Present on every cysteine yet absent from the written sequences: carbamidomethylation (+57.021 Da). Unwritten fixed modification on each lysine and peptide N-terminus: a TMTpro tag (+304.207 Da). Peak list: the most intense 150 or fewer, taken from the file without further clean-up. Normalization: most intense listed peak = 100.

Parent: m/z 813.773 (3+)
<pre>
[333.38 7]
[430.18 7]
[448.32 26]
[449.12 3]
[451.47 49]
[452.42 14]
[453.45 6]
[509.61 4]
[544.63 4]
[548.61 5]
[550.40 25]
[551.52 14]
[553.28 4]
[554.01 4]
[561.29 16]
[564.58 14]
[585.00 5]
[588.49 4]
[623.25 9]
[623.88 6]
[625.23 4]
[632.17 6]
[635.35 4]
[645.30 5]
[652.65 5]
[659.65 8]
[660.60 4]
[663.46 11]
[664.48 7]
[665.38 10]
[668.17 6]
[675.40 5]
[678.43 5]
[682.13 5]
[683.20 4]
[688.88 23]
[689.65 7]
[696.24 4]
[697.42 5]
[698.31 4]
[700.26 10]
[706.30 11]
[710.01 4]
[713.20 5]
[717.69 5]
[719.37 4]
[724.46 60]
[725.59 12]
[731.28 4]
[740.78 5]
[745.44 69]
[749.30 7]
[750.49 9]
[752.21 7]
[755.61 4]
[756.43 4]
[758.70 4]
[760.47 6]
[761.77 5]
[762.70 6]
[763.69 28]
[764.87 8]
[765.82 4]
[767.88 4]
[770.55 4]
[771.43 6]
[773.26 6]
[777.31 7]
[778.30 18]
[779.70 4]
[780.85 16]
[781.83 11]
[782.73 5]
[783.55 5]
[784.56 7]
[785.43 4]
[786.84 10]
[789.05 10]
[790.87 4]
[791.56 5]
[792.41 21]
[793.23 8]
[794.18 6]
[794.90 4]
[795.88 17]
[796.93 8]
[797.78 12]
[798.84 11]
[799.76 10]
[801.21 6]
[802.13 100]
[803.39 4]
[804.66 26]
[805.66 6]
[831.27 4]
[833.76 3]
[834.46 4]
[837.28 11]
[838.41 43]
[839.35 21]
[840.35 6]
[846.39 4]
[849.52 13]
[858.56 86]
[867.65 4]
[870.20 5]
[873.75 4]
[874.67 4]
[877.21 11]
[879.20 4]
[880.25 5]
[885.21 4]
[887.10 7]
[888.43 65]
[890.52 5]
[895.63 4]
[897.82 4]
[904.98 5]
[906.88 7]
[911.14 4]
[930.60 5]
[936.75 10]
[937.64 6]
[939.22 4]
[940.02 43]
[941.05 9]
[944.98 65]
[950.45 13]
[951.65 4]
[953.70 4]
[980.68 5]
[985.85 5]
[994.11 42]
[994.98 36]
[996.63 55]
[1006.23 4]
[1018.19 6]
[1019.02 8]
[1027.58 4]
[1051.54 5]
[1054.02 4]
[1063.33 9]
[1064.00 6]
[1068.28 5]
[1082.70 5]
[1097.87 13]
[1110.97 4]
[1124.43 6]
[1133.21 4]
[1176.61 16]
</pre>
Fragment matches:
* 448.32 = y4
* 561.29 = y5
* 724.46 = y6
* 837.28 = y7
* 950.45 = y8
* 1176.61 = y10
* 688.88 = b11^2
* 745.44 = b12^2
* 802.13 = b13^2
* 858.56 = b14^2
* 940.02 = b15^2
* 996.63 = b16^2
* 1097.87 = b18^2
* 706.30 = y6-H2O
* 888.43 = b6-NH3
* 849.52 = b14-H2O^2
* 449.12 = y4 M+1
* 725.59 = y6 M+1
* 951.65 = y8 M+1
Candidates, best first:
1. DQANDGLSSALLILYLDSAR [good, 90%]
Mods: only the fixed ones
Molecular formula: C100[13C]7H176N26[15N]2O36
Theoretical neutral mass: 2438.2978 Da
Intensity explained: 37%
Species: Homo sapiens
Observed mass: 2438.297 Da
Order not shown by the fragments: D1-A10, D17-S18, A19-R20

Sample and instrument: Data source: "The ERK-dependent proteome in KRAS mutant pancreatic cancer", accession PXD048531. Sample organism: Homo sapiens. Sample conditions: material: cultured cells; health: pancreatic ductal adenocarcinoma (KRAS mutant); extract: total peptides (global proteome); multiplexed conditions: SCH772984 1 uM vs vehicle (DMSO), 1 h and 24 h; fraction: 8. Proteins were subjected to digestion with trypsin. Which instrument and fragmentation? Orbitrap Fusion Lumos and CID. The fragment scans are low resolution (about ±0.5 m/z).